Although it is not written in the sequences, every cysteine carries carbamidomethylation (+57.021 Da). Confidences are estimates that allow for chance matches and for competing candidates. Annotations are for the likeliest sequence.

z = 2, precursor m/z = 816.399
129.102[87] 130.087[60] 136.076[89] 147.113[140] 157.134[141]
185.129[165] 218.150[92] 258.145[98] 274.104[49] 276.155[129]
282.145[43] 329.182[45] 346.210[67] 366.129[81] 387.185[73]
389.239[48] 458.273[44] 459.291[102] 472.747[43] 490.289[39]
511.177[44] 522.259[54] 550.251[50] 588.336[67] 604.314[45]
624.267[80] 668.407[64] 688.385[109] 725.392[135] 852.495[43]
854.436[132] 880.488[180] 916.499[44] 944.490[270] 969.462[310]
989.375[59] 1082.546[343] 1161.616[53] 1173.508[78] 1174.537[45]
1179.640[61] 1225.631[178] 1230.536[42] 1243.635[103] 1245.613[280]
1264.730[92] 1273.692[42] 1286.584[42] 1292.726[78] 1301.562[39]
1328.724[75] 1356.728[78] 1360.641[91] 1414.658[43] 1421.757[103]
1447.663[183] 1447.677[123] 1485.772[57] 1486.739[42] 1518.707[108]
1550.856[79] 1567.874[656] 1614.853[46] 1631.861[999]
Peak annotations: 129.10 y_1-H2O, 130.09 y_1-NH3, 136.08 imm(Y), 147.11 y_1, 157.13 a_2, 185.13 b_2, 218.15 y_2, 274.10 internal ASD, 329.18 y_3-NH3, 346.21 y_3, 366.13 internal SDY, 387.19 b_4, 459.29 y_4, 511.18 internal DEHE, 522.26 a_5, 550.25 b_5, 588.34 y_5, 725.39 y_6, 854.44 y_7, 969.46 y_8, 1082.55 y_9, 1173.51 b_10, 1245.61 y_10, 1286.58 b_11, 1360.64 y_11, 1414.66 b_12, 1447.68 y_12, 1518.71 y_13
Call: LASDYLDEHEIQAK [high]
Bond coverage: 13 of 13
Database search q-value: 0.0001
Protein: U4/U6.U5 tri-snRNP-associated protein 1 (LOC113497625, A0A7E5VXF9)
Taxon: Trichoplusia ni
Neutral mass: 1630.783 Da
Order taken from the database: none

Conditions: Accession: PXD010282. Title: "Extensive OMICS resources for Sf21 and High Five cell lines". The study covers Spodoptera frugiperda and Trichoplusia ni. Recorded for this sample: strain: High Five; material: cells; extract: tryptic peptides, high pH reversed-phase prefractionated; method: MaxQuant Andromeda peak list, HCD FTMS. Proteins were proteolysed with trypsin. These are deconvoluted peaks, so an ion of higher charge, the precursor included, can appear at its 1+ m/z.